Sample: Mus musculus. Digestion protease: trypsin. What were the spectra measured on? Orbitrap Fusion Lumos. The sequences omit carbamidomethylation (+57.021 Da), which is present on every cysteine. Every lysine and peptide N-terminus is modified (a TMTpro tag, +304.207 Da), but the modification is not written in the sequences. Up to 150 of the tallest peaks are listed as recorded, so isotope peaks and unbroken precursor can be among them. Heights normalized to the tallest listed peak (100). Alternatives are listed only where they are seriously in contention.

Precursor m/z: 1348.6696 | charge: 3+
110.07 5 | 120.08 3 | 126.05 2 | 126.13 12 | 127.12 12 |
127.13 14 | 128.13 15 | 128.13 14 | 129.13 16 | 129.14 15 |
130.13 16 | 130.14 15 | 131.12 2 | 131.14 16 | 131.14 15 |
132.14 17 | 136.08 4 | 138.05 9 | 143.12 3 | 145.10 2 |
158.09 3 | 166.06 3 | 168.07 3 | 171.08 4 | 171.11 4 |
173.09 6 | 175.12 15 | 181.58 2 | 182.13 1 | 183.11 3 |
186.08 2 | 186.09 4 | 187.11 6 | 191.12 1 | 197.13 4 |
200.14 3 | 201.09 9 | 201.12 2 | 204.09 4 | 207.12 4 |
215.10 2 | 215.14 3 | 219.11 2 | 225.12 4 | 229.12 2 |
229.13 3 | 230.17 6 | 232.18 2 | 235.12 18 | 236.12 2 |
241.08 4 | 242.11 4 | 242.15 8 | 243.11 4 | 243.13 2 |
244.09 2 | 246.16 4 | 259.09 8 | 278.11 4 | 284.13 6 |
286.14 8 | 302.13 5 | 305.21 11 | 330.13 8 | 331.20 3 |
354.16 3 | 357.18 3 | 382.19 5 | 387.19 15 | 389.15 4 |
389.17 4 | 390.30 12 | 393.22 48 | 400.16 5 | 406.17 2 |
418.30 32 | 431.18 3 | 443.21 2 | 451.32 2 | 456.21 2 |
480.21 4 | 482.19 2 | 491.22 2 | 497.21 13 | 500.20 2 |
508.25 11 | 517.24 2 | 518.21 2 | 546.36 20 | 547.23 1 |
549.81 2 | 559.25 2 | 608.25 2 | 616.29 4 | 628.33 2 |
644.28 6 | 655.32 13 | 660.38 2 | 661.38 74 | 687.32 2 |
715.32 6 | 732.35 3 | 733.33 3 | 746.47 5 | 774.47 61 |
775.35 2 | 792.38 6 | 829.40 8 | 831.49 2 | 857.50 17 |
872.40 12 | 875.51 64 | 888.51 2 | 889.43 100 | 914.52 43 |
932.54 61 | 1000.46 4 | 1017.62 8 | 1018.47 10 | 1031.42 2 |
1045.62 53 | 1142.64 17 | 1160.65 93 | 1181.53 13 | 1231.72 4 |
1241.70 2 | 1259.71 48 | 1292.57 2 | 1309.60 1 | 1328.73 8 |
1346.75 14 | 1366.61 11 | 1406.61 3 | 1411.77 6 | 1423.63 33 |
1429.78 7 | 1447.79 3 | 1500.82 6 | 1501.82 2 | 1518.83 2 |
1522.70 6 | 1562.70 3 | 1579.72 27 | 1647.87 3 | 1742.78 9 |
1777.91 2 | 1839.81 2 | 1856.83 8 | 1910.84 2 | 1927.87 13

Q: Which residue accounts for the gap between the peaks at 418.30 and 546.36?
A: A gap of 128.06 fits glutamine (Q), residue mass 128.06.

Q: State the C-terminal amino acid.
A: The residue is arginine (R).

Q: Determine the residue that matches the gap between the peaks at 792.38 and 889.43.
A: They sit 97.05 apart, and that matches proline (P) (residue mass 97.05).

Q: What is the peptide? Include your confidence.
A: IQDLTGLDVSTAEELQVANYGVGGQYEPHFDFAR
Chance of being right: 0.99

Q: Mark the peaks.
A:
- 110.07: immonium H
- 120.08: immonium F
- 126.13: tag reporter
- 127.12: tag reporter
- 127.13: tag reporter
- 128.13: tag reporter
- 128.13: tag reporter
- 129.13: tag reporter
- 129.14: tag reporter
- 130.13: tag reporter
- 130.14: tag reporter
- 131.14: tag reporter
- 131.14: tag reporter
- 132.14: tag reporter
- 136.08: immonium Y
- 143.12: int(GL-CO)
- 145.10: int(TA-CO)
- 158.09: y1-NH3
- 171.11: int(GL)
- 173.09: int(TA)
- 175.12: y1
- 186.09: int(AN)
- 187.11: int(VS)
- 191.12: int(FA-CO)
- 197.13: int(LT-H2O)
- 201.09: int(AE)
- 201.12: int(DL-CO)
- 207.12: int(PH-CO)
- 215.10: int(DV)
- 215.14: int(LT)
- 219.11: int(FA)
- 225.12: int(EL-H2O)
- 229.12: int(DL)
- 229.13: y2-NH3
- 235.12: int(PH)
- 236.12: int(PH) M+1
- 241.08: int(EE-H2O)
- 242.15: int(LQ)
- 243.11: int(GGQ)
- 243.13: int(EL)
- 244.09: int(QD)
- 246.16: y2
- 259.09: int(EE)
- 278.11: int(NY)
- 286.14: int(GLD)
- 302.13: int(DVS)
- 305.21: whole tag
- 330.13: int(AEE)
- 357.18: int(QDL)
- 382.19: int(PHF)
- 387.19: int(DLTG)
- 389.17: int(STAE)
- 390.30: a1
- 393.22: y3
- 400.16: int(HFD)
- 406.17: int(ANYG)
- 418.30: b1
- 431.18: int(TAEE)
- 443.21: int(AEEL)
- 491.22: y4-NH3
- 497.21: int(PHFD)
- 508.25: y4
- 546.36: b2
- 547.23: int(HFDF)
- 644.28: int(PHFDF)
- 655.32: y5
- 661.38: b3
- 715.32: int(PHFDFA)
- 746.47: a4
- 774.47: b4
- 775.35: y6-NH3
- 792.38: y6
- 857.50: b5-H2O
- 872.40: y7-NH3
- 875.51: b5
- 889.43: y7
- 914.52: b6-H2O
- 932.54: b6
- 1000.46: y8-H2O
- 1017.62: a7
- 1018.47: y8
- 1045.62: b7
- 1142.64: b8-H2O
- 1160.65: b8
- 1181.53: y9
- 1231.72: a9
- 1241.70: b9-H2O
- 1259.71: b9
- 1292.57: y10-NH3
- 1309.60: y10
- 1328.73: b10-H2O
- 1346.75: b10
- 1366.61: y11
- 1406.61: y12-NH3
- 1423.63: y12
- 1429.78: b11-H2O
- 1447.79: b11
- 1500.82: b12-H2O
- 1501.82: b12-H2O M+1
- 1518.83: b12
- 1522.70: y13
- 1562.70: y14-NH3
- 1579.72: y14
- 1647.87: b13
- 1742.78: y15
- 1839.81: y16-NH3
- 1856.83: y16
- 1910.84: y17-NH3
- 1927.87: y17

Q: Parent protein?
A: Prolyl 4-hydroxylase subunit alpha-1 (P4ha1, Q60715), residues 401 to 434.

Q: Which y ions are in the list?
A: y1, y2, y3, y4, y5, y6, y7, y8, y9, y10, y11, y12, y13, y14, y15, y16 and y17.

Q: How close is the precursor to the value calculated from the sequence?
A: The error is -0.1 ppm, given a calculated m/z of 1348.6697.

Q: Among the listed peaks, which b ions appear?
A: b1, b2, b3, b4, b5, b6, b7, b8, b9, b10, b11, b12 and b13.